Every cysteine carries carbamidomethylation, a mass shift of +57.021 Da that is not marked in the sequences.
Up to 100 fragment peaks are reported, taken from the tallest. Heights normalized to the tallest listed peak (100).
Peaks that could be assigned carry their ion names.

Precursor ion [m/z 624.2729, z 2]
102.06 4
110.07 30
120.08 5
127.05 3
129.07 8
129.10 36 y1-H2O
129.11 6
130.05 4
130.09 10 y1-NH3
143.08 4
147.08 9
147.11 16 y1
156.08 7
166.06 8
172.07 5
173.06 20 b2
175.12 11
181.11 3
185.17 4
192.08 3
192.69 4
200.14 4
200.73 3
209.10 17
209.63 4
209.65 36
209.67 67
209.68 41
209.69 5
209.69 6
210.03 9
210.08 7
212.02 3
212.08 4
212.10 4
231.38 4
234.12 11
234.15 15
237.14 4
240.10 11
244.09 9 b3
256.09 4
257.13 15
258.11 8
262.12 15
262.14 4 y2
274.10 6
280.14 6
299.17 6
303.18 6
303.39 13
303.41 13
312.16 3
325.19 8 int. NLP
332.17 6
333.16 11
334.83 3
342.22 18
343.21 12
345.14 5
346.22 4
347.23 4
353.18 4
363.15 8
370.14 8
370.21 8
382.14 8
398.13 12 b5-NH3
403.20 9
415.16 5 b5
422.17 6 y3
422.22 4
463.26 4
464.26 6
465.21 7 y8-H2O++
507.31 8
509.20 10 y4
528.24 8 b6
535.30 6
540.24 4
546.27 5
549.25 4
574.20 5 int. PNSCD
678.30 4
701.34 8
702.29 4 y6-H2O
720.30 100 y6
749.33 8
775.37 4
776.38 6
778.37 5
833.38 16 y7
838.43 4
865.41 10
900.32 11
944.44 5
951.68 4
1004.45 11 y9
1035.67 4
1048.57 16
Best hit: DGAGNLPNSCDK (99%)
Modified residues: only the fixed ones; Calculated monoisotopic mass: 1246.5248 Da; Precursor error: +5.2 ppm; Matched intensity: 29%; Backbone bonds with an ion: 8 of 11; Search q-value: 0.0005; Protein: GH10876p (DNaseII, Q7JYM9); Position in protein: 268-279; Order not fixed by the main ion series: D1-G2, G4-N5, P7-N8

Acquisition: Biological source: Drosophila melanogaster. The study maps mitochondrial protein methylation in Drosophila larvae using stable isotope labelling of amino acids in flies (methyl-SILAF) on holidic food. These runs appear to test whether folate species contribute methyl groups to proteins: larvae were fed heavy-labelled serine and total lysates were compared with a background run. Proteins were proteolysed with trypsin. Ion dissociation was performed by HCD.